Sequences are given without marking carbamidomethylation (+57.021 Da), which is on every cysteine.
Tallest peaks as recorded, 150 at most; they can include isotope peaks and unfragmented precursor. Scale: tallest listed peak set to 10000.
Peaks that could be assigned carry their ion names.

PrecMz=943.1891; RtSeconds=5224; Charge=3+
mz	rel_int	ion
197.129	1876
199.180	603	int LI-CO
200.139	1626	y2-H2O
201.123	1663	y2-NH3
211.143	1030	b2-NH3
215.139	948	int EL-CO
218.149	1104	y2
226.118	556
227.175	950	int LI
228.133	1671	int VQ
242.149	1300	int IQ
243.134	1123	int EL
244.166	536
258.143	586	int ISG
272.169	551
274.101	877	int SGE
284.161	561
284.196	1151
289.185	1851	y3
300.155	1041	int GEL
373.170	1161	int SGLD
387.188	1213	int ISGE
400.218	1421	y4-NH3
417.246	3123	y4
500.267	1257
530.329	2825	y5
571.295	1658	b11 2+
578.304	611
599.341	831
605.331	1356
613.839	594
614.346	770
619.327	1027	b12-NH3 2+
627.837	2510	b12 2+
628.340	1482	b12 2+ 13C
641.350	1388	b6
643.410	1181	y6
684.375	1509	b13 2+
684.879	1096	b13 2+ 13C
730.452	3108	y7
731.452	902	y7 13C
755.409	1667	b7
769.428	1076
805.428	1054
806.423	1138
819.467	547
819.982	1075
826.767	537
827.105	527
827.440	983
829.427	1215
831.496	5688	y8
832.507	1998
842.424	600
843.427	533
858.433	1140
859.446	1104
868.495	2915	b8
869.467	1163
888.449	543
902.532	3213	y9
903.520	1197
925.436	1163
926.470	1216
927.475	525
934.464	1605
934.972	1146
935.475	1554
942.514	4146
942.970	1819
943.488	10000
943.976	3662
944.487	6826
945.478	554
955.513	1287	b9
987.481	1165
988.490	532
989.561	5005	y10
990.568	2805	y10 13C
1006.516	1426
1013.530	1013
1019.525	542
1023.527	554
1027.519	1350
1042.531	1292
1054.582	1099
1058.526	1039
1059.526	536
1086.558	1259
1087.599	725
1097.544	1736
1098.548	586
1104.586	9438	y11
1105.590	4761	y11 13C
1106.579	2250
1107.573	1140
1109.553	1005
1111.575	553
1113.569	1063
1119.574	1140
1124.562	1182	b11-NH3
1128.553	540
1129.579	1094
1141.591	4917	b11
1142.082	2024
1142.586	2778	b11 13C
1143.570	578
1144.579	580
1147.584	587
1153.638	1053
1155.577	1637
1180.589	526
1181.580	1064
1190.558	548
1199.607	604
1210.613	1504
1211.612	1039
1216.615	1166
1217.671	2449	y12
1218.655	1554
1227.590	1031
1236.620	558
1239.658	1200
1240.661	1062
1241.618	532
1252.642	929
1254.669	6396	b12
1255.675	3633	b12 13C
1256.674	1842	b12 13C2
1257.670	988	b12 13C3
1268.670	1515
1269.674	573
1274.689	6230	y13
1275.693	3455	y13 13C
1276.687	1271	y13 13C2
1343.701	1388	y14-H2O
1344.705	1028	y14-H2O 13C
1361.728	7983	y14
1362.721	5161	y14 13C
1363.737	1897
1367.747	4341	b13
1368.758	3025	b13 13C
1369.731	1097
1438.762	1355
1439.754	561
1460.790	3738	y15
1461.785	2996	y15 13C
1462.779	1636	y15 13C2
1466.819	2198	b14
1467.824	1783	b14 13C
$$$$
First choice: VKADVQNISGELIVSGLDSATSLIQAAK
Conf.: 99%
Modified residues: none
Theoretical neutral mass: 2826.5339 Da
Mass error: +4.1 ppm
Explained intensity: 57%
Backbone bonds with an ion: 20 of 27
Neutral mass: 2826.545 Da
Residues the ladder does not order: V1-Q6, G10-E11, A27-K28

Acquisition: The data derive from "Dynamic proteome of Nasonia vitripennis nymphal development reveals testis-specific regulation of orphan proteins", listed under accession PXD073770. Organism: Nasonia vitripennis. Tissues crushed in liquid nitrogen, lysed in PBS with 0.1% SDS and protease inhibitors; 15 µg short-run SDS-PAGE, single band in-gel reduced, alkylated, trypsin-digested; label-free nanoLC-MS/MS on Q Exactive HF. Proteins were digested with trypsin. What were the spectra measured on? Q Exactive HF.